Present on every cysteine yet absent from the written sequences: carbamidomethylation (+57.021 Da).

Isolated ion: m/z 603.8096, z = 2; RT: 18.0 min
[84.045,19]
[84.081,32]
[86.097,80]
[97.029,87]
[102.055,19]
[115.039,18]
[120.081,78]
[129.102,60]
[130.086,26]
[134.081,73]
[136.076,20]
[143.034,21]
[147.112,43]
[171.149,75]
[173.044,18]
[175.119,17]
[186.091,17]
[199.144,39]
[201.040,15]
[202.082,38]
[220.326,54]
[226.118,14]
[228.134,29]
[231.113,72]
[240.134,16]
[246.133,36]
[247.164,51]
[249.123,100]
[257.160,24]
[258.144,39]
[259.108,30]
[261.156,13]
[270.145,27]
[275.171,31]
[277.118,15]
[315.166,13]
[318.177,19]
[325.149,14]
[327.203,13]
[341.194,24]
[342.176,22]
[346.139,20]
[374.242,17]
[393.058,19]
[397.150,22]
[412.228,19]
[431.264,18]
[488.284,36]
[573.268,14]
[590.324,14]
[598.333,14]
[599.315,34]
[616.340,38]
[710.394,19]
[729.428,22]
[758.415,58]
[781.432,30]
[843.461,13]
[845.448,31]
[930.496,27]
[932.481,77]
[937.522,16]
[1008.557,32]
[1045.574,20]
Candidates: {"EFSNIQNVQK": "99%"}
Modifications: none; Theoretical neutral mass: 1205.6041 Da; Precursor error: +0.5 ppm
Annotated peaks: 84.045 (Imm-E-H2O), 84.081 (Imm-K-NH3), 86.097 (Imm-L/I), 102.055 (a1), 120.081 (Imm-F), 129.102 (y1-H2O), 130.086 (y1-NH3), 147.112 (y1), 249.123 (a2), 257.160 (y2-H2O), 258.144 (y2-NH3), 259.108 (b2-H2O), 275.171 (y2), 277.118 (b2), 315.166 (internal SNI), 342.176 (internal QNV), 346.139 (b3-H2O), 374.242 (y3), 488.284 (y4), 573.268 (b5-H2O), 599.315 (y5-NH3), 616.340 (y5), 729.428 (y6), 843.461 (y7), 930.496 (y8)

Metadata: Species: Plasmodium falciparum 3D7. Experimental condition: material: parasite lysate (asexual erythrocytic stages); genotype: GFP-expressing control; treatment: GFP-Trap immunoprecipitation; time: asynchronous culture; medium: RPMI 1640-albumax with human erythrocytes; extract: GFP-Trap eluate, in-gel tryptic digest. Proteolytic enzyme: trypsin. Recorded with HCD fragmentation (instrument: Q Exactive HF).